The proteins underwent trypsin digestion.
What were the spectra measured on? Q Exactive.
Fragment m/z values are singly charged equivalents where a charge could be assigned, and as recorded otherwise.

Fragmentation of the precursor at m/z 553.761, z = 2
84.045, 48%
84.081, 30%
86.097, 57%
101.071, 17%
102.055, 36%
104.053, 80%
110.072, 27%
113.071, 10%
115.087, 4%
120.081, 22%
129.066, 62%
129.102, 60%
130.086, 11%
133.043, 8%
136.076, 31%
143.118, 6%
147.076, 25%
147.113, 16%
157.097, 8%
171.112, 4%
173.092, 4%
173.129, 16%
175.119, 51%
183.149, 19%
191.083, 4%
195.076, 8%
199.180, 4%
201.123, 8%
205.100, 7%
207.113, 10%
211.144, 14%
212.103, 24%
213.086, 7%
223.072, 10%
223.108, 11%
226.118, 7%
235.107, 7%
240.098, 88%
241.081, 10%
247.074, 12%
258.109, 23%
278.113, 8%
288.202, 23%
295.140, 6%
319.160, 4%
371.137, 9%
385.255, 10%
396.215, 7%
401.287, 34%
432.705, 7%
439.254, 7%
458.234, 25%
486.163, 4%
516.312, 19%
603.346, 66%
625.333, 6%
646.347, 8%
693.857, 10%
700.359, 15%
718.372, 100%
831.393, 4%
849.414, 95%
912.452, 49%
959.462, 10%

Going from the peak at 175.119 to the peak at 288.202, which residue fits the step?
The interval measures 113.083 and matches leucine or isoleucine (L/I), residue mass 113.084.

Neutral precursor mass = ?
1105.507 Da, which is the difference m/z − 1.00728 multiplied by 2.

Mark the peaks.
y1 +R 175.12 | y2 +I 288.20 | y3 +I 401.29 | y4 +D 516.31 | y5 +S 603.35 | y6 +D 718.37 | y7 +M 849.41 | b2 +EQ 258.11 | y6-H2O 700.36 | y8-H2O 959.46 | b2-H2O 240.10 | b2-NH3 241.08 | b3-H2O 371.14 | b4-H2O 486.16 | a1 102.06 | MD internal 247.07 | E-H2O immonium 84.05 | L/I immonium 86.10 | Q immonium 101.07 | M immonium 104.05

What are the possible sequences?
EQMDSDIIR 99%